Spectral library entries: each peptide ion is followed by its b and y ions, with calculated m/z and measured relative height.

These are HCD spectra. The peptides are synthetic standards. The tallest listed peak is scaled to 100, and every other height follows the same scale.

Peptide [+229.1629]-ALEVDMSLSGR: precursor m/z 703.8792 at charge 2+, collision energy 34
175.119 21 y1
232.140 6 y2
301.207 40 b1
319.172 6 y3
414.291 22 b2
432.257 4 y4
519.289 6 y5
543.334 33 b3
642.402 17 b4
650.329 100 y6
757.429 83 b5
765.356 10 y7
864.424 19 y8
888.470 14 b6
975.502 22 b7
993.467 18 y9
1088.586 7 b8
1106.551 24 y10
1175.618 4 b9
1232.639 8 b10

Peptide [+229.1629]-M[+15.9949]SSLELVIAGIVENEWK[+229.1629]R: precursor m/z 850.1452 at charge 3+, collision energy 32
481.274 100 y5++
718.456 50 y3
772.443 50 y11++
906.480 50 b6
1005.549 50 b7
1090.584 50 y6

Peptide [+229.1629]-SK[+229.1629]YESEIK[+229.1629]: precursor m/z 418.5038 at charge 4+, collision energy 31
245.184 2 y2++
376.276 100 y1
417.742 5 y5++
419.265 45 b3++
452.271 2 y7+++
483.787 27 b4++
489.360 52 y2
527.303 20 b5++
591.824 44 b6++
618.402 12 y3
705.434 14 y4

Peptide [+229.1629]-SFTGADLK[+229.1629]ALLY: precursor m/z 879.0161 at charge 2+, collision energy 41
182.081 1 y1
295.165 2 y2
317.202 37 b1
464.271 22 b2
565.318 16 b3
622.340 17 b4
639.877 65 b8++
675.395 55 b9++
693.377 16 b5
731.937 29 b10++
788.479 10 b11++
808.404 100 b6
836.544 9 y5
921.488 25 b7
949.628 14 y6
1064.655 3 y7
1278.746 6 b8
1293.762 2 y10

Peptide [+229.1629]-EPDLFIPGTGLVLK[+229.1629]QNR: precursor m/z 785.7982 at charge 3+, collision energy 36
175.119 13 y1
289.162 2 y2
359.213 60 b1
417.220 5 y3
444.285 4 y5++
456.266 2 b2
493.819 4 y6++
550.361 2 y7++
571.292 43 b3
578.872 4 y8++
629.396 5 y9++
657.906 4 y10++
684.377 48 b4
706.433 100 y11++
762.975 12 y12++
774.478 7 y4
831.445 81 b5
836.509 5 y13++
887.562 11 y5
893.051 14 y14++
944.529 48 b6
970.087 2 b14++
986.631 8 y6
999.091 29 y16++
1091.138 8 b16++
1156.736 7 y8
1257.784 8 y9
1314.806 11 y10
1411.858 100 y11
1524.942 5 y12
1672.011 1 y13

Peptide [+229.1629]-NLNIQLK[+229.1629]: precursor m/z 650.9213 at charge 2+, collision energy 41
344.213 88 b1
376.276 53 y1
457.297 37 b2
489.360 37 y2
571.340 100 b3
617.418 35 y3
684.424 37 b4
730.502 17 y4
812.483 39 b5
844.545 16 y5
925.567 10 b6
957.629 8 y6

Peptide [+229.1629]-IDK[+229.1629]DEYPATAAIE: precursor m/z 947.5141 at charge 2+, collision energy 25
148.060 1 y1
261.145 6 y2
343.254 2 b1
403.219 1 y4
458.281 7 b2
504.266 2 y5
611.840 9 b6++
660.366 3 b7++
672.356 9 y7
695.885 9 b8++
746.408 16 b9++
781.927 39 b10++
817.445 100 b11++
835.420 2 y8
873.988 53 b12++
930.566 5 b4
1059.609 3 b5
1222.672 5 b6

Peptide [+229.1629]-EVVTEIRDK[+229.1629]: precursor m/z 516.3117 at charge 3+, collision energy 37
324.206 3 y3++
359.213 15 b1
376.276 18 y1
380.748 100 y4++
445.269 1 y5++
458.281 22 b2
491.303 24 y2
495.793 2 y6++
528.816 4 b7++
545.327 4 y7++
557.350 22 b3
586.330 6 b8++
594.861 11 y8++
658.397 17 b4
787.440 36 b5
900.524 2 b6
990.578 2 y6
1089.646 2 y7